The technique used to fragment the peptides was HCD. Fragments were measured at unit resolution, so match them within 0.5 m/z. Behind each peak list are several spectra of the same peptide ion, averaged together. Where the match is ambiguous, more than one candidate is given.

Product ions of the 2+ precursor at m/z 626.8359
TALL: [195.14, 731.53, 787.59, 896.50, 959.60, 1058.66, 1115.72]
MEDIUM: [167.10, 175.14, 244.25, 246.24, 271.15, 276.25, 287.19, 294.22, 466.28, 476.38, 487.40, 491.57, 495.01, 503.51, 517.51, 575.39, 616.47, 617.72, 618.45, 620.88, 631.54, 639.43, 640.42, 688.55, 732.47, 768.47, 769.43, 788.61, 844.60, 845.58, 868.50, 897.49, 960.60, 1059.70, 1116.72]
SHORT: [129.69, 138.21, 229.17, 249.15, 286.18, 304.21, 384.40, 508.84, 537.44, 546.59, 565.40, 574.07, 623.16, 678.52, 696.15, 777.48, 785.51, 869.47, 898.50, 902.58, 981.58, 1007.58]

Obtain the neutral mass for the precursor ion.
Computed: 1251.657 Da. Method: (m/z − 1.00728) × 2.

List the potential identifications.
HGVGDVLVTEAR
Assignment confidence: very strong, 99%
Also possible: none in contention

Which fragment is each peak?
a2 at 167.10 | y1 at 175.14 | b2 at 195.14 | y2-NH3 at 229.17 | y2 at 246.24 | b3-H2O at 276.25 | b3 at 294.22 | b5 at 466.28 | y4 at 476.38 | a6 at 537.44 | b6 at 565.40 | y5 at 575.39 | precursor-H2O++ at 617.72 | b7 at 678.52 | y6 at 688.55 | b8 at 777.48 | y7 at 787.59 | y7 M+1 at 788.61 | y8 at 902.58 | y9 at 959.60 | y9 M+1 at 960.60 | b10 at 1007.58 | y10 at 1058.66 | y10 M+1 at 1059.70 | y11 at 1115.72 | y11 M+1 at 1116.72

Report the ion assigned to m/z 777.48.
m/z 777.48 corresponds to b8, i.e. the first 8 residues (HGVGDVLV), charge 1+.

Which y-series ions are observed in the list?
y1, y2, y4, y5, y6, y7, y8, y9, y10 and y11.